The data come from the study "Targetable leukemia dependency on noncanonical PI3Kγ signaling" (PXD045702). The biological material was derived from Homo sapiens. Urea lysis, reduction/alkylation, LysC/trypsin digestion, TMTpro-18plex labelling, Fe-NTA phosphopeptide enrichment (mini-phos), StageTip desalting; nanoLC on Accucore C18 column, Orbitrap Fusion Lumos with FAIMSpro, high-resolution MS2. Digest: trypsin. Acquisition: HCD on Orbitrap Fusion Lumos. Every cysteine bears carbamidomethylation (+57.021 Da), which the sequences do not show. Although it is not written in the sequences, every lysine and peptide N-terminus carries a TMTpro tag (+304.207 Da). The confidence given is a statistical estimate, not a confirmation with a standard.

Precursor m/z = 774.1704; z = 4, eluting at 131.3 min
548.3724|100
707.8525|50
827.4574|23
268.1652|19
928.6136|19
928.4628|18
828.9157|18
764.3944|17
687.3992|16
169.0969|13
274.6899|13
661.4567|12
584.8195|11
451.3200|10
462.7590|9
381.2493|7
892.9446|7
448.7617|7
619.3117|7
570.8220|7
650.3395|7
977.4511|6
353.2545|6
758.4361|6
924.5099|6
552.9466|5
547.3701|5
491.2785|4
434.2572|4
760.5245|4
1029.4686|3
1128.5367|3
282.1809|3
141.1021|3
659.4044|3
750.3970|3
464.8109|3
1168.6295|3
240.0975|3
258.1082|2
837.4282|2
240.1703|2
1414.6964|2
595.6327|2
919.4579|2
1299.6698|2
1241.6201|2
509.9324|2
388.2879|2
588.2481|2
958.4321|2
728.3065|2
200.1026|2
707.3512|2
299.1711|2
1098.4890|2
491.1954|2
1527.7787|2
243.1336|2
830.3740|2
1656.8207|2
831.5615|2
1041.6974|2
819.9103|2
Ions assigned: 141.1021 is int. PA-28, 169.0969 is int. PA, 200.1026 is int. QA, 240.0975 is int. EQ-18, 243.1336 is int. LE, 258.1082 is int. EQ, 268.1652 is int. PVA, 274.6899 is y2(2+), 282.1809 is int. LPA, 299.1711 is int. QAV, 381.2493 is int. AVLP, 434.2572 is b1, 451.3200 is y1, 464.8109 is y6(2+), 491.1954 is int. PFMD, 491.2785 is b2, 548.3724 is y2, 588.2481 is int. PPFMD, 659.4044 is a4, 661.4567 is y3, 687.3992 is b4, 758.4361 is b5, 760.5245 is y4, 827.4574 is b6-98, 831.5615 is y5, 924.5099 is b7-98, 928.6136 is y6, 1041.6974 is y7, 1299.6698 is b10-98, 1414.6964 is b11-98, 1527.7787 is b12-98, 1656.8207 is b13-98
Possible peptides:
- EGPVAS(ph)PPFMDLEQAVLPAVIPK [99%]
PTMs: phosphorylation on S6 | Precursor error: +0.2 ppm | Bond coverage: 11 of 22 | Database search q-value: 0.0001 | Protein's organism: Homo sapiens | Stretches of unproven order: P3-V4, S6-V16